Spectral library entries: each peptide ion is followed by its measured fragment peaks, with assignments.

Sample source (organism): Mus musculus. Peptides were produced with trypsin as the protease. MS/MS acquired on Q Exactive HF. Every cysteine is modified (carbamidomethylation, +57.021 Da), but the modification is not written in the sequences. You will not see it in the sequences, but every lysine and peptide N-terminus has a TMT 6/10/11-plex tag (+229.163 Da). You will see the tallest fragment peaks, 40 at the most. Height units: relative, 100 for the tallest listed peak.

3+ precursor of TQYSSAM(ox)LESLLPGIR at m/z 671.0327
110.072  79; 120.081  38; 136.076  54 <imm(Y)>
155.082  26 <int(PG)>; 158.093  15 <y1-NH3>; 175.119  56 <y1>
230.171  85 <intact tag>; 237.135  17; 268.166  19 <int(LPG)>
331.218  18 <b1>; 376.276  51; 380.696  30
425.251  74 <y4-NH3>; 442.278  100 <y4>; 447.313  19
459.277  99 <b2>; 505.319  21; 518.289  16
555.362  37 <y5>; 570.383  18; 572.361  18
594.346  18 <a3>; 618.404  34; 622.341  46 <b3>
659.359  20; 668.447  22 <y6>; 709.372  35 <b4>
717.473  20; 755.479  77 <y7>; 778.394  61 <b5-H2O>
796.406  61 <b5>; 839.448  22 <a6>; 847.420  55
849.429  22 <b6-H2O>; 867.441  86 <b6>; 884.523  45 <y8>
946.489  34; 950.482  19 <b7-CH4SO>; 997.606  23 <y9>
1014.478  28 <b7>
Confidence in the match: 99%

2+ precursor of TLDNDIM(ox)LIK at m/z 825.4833
110.072  10; 120.081  9; 124.087  13
136.076  13; 155.082  7; 173.150  8
175.119  17; 176.160  8; 188.160  8
230.170  100 <intact tag>; 273.213  6; 303.223  10 <a1>
331.218  20 <b1>; 345.197  10; 376.276  61 <y1>
393.234  7; 444.302  10 <b2>; 458.282  14
489.360  17 <y2>; 559.330  35 <b3>; 602.445  11 <y3>
621.345  20; 628.342  12; 673.374  6 <b4>
685.483  16 <y4-CH4SO>; 692.382  15; 732.413  6
758.441  5; 788.400  61 <b5>; 793.483  27 <parent-CH4SO 2+>
798.566  13 <y5-CH4SO>; 806.427  14; 873.490  15 <a6>
901.485  13 <b6>; 920.470  15; 984.522  17 <b7-CH4SO>
1027.640  5 <y7-CH4SO>; 1097.607  11 <b8-CH4SO>; 1428.836  6
1430.839  6
Confidence in the match: 99%

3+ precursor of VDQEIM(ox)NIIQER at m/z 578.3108
101.071  8 <imm(Q)>; 102.056  17 <imm(E)>; 158.093  11 <y1-NH3>
175.119  35 <y1>; 180.102  5; 197.129  6
198.087  9; 200.140  9 <int(NI-CO)>; 217.064  5
228.134  6 <int(NI)>; 230.170  21 <intact tag>; 241.082  6
242.150  5 <int(IQ)>; 262.086  8 <int(M(ox)N)>; 266.151  5
287.135  5 <y2-NH3>; 301.244  10 <a1>; 304.162  7 <y2>
311.172  7; 329.239  17 <b1>; 376.276  6
397.184  6; 415.194  8 <y3-NH3>; 432.221  17 <y3>
444.266  58 <b2>; 461.292  15; 506.273  5
544.331  13 <a3>; 545.304  54 <y4>; 572.325  53 <b3>
658.389  10 <y5>; 673.372  32 <a4>; 701.368  100 <b4>
748.404  6; 772.432  20 <y6>; 786.456  7 <a5>
814.453  19 <b5>; 838.443  6; 855.470  25 <y7-CH4SO>
876.460  7
Confidence in the match: 99%

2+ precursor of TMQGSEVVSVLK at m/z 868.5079
110.072  17; 173.150  7; 175.119  4
175.157  5; 176.160  9; 186.153  5
188.160  10; 229.167  4; 230.170  100 <intact tag>
287.192  9; 303.223  14 <a1>; 331.218  32 <b1>
376.276  56 <y1>; 434.264  9 <a2>; 462.259  23 <b2>
479.285  5; 489.360  33 <y2>; 562.323  10 <a3>
588.430  12 <y3>; 590.318  22 <b3>; 647.339  11 <b4>
675.461  29 <y4>; 706.376  6 <a5>; 734.373  12 <b5>
774.530  16 <y5>; 835.419  13 <a6>; 845.404  4 <b6-H2O>
859.500  5 <parent-H2O 2+>; 863.414  52 <b6>; 873.597  7 <y6>
934.487  8 <a7>; 962.483  36 <b7>; 1061.552  23 <b8>
1130.573  15 <b9-H2O>; 1146.696  8 <y9>; 1148.584  19 <b9>
1229.640  8 <b10-H2O>; 1360.738  4 <b11>; 1578.880  9
1581.891  6
Confidence in the match: 99%

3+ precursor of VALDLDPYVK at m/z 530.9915
110.072  4; 120.081  10; 136.076  20 <imm(Y)>
169.134  6; 173.150  3; 175.119  5
176.160  4; 185.092  4; 188.160  3
196.061  3; 199.108  3; 201.124  7 <int(LD-CO)>
210.088  6; 229.118  7 <int(LD)>; 230.170  60 <intact tag>
233.129  37 <int(PY-CO)>; 248.181  3; 261.124  13 <int(PY)>
301.244  16 <a1>; 307.165  11; 329.239  30 <b1>
335.160  6; 343.255  3; 372.282  5 <a2>
376.276  82 <y1>; 400.276  38 <b2>; 475.345  78 <y2>
485.366  4 <a3>; 489.359  8; 513.360  20 <b3>
618.404  6; 626.371  3; 627.377  3
628.387  100 <b4>; 638.409  41 <y3>; 697.409  3
716.459  3; 735.462  20 <y4>; 741.472  9 <b5>
856.498  39 <b6>
Confidence in the match: 99%